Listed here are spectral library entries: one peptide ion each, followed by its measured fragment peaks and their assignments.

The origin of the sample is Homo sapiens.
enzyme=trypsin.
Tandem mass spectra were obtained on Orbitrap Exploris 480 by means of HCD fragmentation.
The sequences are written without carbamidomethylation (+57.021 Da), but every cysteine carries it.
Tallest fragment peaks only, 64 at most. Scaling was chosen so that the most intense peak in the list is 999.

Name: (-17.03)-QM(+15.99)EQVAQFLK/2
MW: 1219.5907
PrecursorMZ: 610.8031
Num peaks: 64
120.081 110 immonium F
129.066 50
129.102 80 y1-H2O
130.086 169 y1-NH3
136.076 215
147.077 48
147.113 300 y1
159.077 43
167.082 203
187.144 56
195.077 336 b2-CH4SO
200.103 48 AQ internal
207.113 35
227.296 474
231.080 49 a2
235.108 41
240.098 188 EQ-H2O internal
258.109 184 EQ internal
259.075 630 b2
260.197 166 y2
277.086 31 M(+15.99)E internal
292.130 54
299.172 51 QVA internal
312.156 36
324.120 118 b3-CH4SO
347.172 118 AQF internal
350.135 39
355.071 74
387.134 38 M(+15.99)EQ-H2O internal
388.118 275 b3
405.144 250 M(+15.99)EQ internal
407.266 311 y3
434.168 52
452.178 51 b4-CH4SO
473.256 39 y8-NH3^2
488.181 72 a4
498.165 116 b4-H2O
516.177 458 b4
517.314 45 y4-H2O
518.297 96 y4-NH3
531.314 35
535.324 209 y4
561.287 53
569.799 52
570.290 39
578.804 35 precursor-CH4SO^2
587.250 67 a5
589.335 43 y5-NH3
597.233 44 b5-H2O
606.361 999 y5
615.245 301 b5
644.399 93
686.282 93 b6
705.430 620 y6
743.465 82
816.463 114 y7-NH3
833.489 190 y7
870.493 38
871.526 59
927.495 92
944.521 113 y8-H2O
945.503 82 y8-NH3
961.414 76 b8
962.531 220 y8
Confidence: very high

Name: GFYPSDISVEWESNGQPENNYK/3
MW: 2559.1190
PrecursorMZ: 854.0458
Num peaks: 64
120.081 54 immonium F
130.086 25 y1-NH3
136.076 554 immonium Y
147.113 38 y1
173.050 22
177.102 148 a2
202.082 24 SN internal
205.097 58 b2
227.288 56
227.296 999
286.119 29
300.119 114 PSD internal
300.155 29
310.177 34 y2
314.113 41
318.148 22
323.138 24
332.124 32
341.147 22 PEN internal
368.160 30 b3
382.682 129 y6^2
385.208 52
387.054 23
413.203 29 PSDI internal
424.219 73 y3
478.437 25
484.240 122
538.262 44 y4
570.465 23
583.309 99
601.915 22
618.252 40 PENNY internal
667.272 37 b6
667.305 37 y5
700.270 90
712.351 101
716.321 25
723.802 75
730.391 22
732.313 804
747.333 33 y6-NH3
764.357 619 y6
774.856 46
780.356 38 b7
790.860 26
795.390 23
796.835 30
825.387 29
851.391 31
875.392 34 y7-NH3
889.272 24
892.415 30 y7
914.425 37
928.221 26
949.439 78 y8
950.457 33
1046.454 38 y9-NH3
1063.482 39 y9
1064.488 44 y9 iso1
1079.503 44
1096.989 40 y19^2
1133.480 30 y10-NH3
1150.511 140 y10
1178.531 23 y20^2
Confidence: very high